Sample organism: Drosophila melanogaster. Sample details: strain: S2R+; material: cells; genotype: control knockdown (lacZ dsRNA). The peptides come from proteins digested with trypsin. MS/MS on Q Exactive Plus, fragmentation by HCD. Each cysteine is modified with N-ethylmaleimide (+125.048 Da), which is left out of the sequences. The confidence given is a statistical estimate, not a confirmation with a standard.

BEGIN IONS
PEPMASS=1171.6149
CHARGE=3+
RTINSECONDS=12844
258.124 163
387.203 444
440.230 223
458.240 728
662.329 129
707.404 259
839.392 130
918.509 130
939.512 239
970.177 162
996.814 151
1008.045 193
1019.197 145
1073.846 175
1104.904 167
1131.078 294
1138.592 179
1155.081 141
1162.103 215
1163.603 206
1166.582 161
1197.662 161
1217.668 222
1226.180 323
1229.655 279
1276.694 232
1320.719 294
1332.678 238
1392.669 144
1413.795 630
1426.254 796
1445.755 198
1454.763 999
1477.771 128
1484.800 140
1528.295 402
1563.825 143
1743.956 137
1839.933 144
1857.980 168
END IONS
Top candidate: SIWAFGPDSTGPNILVDDTLPSEVDKNLLTAVK
Confidence: high
Modified residues: none
Cleavages seen: 10 of 32
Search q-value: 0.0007
Protein: 116 kDa U5 small nuclear ribonucleoprotein component (Dmel\CG4849, Q9VAX8)
Residues: 734-766
Species: Drosophila melanogaster
Precursor neutral mass: 3511.823 Da
Residues the ladder does not order: S1-I2, P7-S9, P12-V16, D17-L20, P21-K33
Fragment assignments:
  1413.795 y13
  707.404 y13^2+
  1857.980 y17
  1197.662 y22^2+
  1226.180 y23^2+ +G
  1276.694 y24^2+ +T
  1426.254 y27^2+ +PDS
  1454.763 y28^2+ +G
  1528.295 y29^2+ +F
  1563.825 y30^2+ +A
  1104.904 y31^3+ +W
  387.203 b3 +SIW
  458.240 b4 +A
  662.329 b6 +FG
  1217.668 y23-17^2+
  1445.755 y28-18^2+
  440.230 b4-18
  258.124 internal-WA